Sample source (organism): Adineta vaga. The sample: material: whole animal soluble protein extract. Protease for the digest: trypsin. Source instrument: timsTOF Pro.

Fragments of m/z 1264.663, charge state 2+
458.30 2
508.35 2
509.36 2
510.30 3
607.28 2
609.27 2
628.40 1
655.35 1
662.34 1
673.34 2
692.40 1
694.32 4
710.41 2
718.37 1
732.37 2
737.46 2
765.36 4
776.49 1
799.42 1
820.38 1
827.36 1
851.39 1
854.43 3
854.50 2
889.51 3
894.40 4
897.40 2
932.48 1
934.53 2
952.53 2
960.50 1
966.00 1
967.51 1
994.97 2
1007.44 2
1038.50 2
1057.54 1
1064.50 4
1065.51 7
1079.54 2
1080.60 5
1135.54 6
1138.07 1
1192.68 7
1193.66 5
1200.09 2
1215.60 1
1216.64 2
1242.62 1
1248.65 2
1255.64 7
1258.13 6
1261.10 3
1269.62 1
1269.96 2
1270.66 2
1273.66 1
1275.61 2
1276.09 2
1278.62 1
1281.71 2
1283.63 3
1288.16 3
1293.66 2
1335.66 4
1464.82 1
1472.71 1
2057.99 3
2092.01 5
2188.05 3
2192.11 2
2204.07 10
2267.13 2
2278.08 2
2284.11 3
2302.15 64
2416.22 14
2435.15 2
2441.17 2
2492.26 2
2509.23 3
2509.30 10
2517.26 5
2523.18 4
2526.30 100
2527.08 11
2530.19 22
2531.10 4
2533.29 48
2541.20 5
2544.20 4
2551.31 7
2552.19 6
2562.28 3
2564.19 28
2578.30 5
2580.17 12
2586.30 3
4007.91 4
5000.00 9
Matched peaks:
607.28 y6
694.32 y7
765.36 y8
894.40 y9
1064.50 y11
1135.54 y12
1335.66 y14
2302.15 y23
508.35 b5
952.53 b9
1080.60 b10
1193.66 b11
1464.82 b14
2188.05 y22-NH3
2284.11 y23-H2O
934.53 b9-H2O
1255.64 precursor-H2O^2
Sequences that fit: {"IIPAIDLSEQISLAGLEASGTGNMK": "85%", "something unlisted": "15%"}
Modified residues: none; Explained intensity: 22%; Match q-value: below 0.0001